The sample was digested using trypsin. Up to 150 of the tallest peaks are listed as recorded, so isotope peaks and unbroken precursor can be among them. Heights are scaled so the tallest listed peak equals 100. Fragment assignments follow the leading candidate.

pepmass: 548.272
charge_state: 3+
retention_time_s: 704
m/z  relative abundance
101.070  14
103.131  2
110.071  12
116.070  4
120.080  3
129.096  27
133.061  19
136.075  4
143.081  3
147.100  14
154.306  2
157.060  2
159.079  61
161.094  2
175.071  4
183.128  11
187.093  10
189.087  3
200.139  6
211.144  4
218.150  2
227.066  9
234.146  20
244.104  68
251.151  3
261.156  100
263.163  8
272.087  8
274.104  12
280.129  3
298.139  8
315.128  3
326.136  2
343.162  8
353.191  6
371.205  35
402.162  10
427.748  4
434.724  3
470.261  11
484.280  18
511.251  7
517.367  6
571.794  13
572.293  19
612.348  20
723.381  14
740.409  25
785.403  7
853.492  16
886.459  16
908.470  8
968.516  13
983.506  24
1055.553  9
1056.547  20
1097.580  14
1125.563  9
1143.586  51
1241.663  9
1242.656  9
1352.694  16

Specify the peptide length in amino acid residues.
It contains 15 residues.

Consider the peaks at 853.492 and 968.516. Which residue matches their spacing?
The separation is 115.024, consistent with aspartate (D) at residue mass 115.027.

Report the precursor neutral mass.
1641.794 Da, calculated as (m/z − 1.00728) × 3.

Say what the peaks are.
234.15 y2; 371.21 y3; 612.35 y5; 740.41 y6; 853.49 y7; 968.52 y8; 1055.55 y9; 571.79 y10++; 1241.66 y11; 159.08 b2; 274.10 b3; 402.16 b4; 353.19 y3-H2O; 723.38 y6-NH3; 1125.56 y10-NH3; 1352.69 y12-NH3; 343.16 DQV internal; 101.07 imm. Q; 110.07 imm. H; 1242.66 y11 iso1

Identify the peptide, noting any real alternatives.
SADQVSSDLQQIHSK [99%]

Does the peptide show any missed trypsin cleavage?
No missed cleavages.

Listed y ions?
y2, y3, y5, y6, y7, y8, y9, y10 and y11.